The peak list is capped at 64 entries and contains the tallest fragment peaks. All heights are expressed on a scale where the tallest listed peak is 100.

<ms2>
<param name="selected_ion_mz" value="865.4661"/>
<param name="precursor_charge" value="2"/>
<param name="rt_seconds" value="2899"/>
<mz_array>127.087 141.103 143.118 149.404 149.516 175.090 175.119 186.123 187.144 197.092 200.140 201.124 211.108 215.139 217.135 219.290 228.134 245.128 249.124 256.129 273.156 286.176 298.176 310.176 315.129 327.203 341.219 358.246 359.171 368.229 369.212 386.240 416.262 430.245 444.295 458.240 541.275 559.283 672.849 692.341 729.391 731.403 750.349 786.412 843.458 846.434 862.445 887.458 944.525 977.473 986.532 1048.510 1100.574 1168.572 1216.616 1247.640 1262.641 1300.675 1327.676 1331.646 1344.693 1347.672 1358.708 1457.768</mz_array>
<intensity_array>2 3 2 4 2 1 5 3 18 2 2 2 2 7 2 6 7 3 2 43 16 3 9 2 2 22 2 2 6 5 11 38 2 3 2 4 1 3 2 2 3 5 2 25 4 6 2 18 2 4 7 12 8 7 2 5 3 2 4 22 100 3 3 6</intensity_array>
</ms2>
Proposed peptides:
#1 SK[+57.0215]IPFNVTPGSEQIR [likely, 70%]
Identified fragments: 175.12 [y1], 416.26 [y3], 786.41 [y7], 887.46 [y8], 986.53 [y9], 1100.57 [y10], 1247.64 [y11], 1344.69 [y12], 672.85 [y12^2+], 1457.77 [y13], 729.39 [y13^2+], 273.16 [b2], 386.24 [b3], 944.53 [b8], 1327.68 [y12-NH3], 256.13 [b2-NH3], 368.23 [b3-H2O], 369.21 [b3-NH3], 358.25 [a3], 201.12 [internal-VT], 217.14 [internal-PF-CO], 245.13 [internal-PF], 298.18 [internal-VTP], 359.17 [internal-PFN], 458.24 [internal-PFNV]

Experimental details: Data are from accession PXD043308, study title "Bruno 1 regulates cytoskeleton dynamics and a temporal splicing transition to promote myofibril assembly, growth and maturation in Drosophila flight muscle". The sample analysed here came from Drosophila melanogaster. Proteins were cut into peptides with trypsin. Instrument: Q Exactive HF, HCD.